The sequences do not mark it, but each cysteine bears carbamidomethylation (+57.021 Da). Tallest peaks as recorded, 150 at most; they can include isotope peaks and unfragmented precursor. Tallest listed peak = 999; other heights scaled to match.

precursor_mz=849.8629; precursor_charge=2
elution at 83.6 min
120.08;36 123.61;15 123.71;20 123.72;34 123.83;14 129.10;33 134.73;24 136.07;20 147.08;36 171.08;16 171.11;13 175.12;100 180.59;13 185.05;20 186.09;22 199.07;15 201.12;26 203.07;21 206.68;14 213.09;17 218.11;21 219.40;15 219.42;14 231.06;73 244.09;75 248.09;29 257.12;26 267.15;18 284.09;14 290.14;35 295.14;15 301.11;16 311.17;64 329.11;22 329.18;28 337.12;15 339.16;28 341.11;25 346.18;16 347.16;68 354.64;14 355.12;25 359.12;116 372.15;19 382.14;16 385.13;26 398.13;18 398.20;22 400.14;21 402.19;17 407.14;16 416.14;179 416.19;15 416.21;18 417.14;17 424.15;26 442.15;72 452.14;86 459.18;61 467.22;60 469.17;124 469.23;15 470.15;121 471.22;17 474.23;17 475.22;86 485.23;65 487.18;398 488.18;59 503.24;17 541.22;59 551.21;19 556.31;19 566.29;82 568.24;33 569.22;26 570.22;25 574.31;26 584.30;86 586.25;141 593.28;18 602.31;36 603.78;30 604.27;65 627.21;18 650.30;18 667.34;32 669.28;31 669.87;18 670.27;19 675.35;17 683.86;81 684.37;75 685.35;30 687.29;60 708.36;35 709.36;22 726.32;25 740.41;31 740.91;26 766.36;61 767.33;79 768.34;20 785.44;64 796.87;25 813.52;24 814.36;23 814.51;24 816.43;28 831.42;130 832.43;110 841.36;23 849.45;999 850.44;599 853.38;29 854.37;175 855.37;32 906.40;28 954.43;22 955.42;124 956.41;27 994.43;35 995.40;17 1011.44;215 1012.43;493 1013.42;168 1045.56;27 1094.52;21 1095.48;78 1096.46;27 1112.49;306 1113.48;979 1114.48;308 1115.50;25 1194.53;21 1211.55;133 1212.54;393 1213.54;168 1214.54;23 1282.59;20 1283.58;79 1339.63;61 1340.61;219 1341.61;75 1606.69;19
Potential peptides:
#1 DDQGAVTGTSYEQGN[Deamidated]R: near certain, 99%
Modified residues: deamidation on N15; Elemental formula: C67H103N21O31; Calculated mass: 1697.7129 Da; Precursor error: -1.0 ppm; Intensity explained: 51%; Bond coverage: 14 of 15; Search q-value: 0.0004
Explained peaks:
175.12 → y1 +R
290.14 → y2 +N[Deamidated]
347.16 → y3 +G
475.22 → y4 +Q
604.27 → y5 +E
767.33 → y6 +Y
854.37 → y7 +S
955.42 → y8 +T
1012.43 → y9 +G
1113.48 → y10 +T
1212.54 → y11 +V
1283.58 → y12 +A
1340.61 → y13 +G
231.06 → b2 +DD
359.12 → b3 +Q
416.14 → b4 +G
487.18 → b5 +A
586.25 → b6 +V
687.29 → b7 +T
994.43 → y9-H2O
995.40 → y9-NH3
1096.46 → y10-NH3
1194.53 → y11-H2O
726.32 → y14-NH3^2
341.11 → b3-H2O
398.13 → b4-H2O
469.17 → b5-H2O
470.15 → b5-NH3
568.24 → b6-H2O
569.22 → b6-NH3
669.28 → b7-H2O
670.27 → b7-NH3
203.07 → a2
459.18 → a5
841.36 → parent-NH3^2
171.11 → internal AV
186.09 → internal QG
201.12 → internal VT
244.09 → internal DQ
257.12 → internal QGA
301.11 → internal DQG
329.18 → internal GAVT
372.15 → internal DQGA
136.07 → Imm-Y
417.14 → b4 isotope
488.18 → b5 isotope
768.34 → y6 isotope
855.37 → y7 isotope
956.41 → y8 isotope
1114.48 → y10 isotope
1213.54 → y11 isotope
1214.54 → y11 2nd isotope
1341.61 → y13 isotope

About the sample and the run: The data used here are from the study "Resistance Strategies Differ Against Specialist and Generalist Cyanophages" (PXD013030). Experimental condition: organism: Synechococcus; treatment: cyanophage infection. The proteins underwent trypsin digestion. The measurements used Q Exactive as the mass spectrometer and HCD for fragmentation.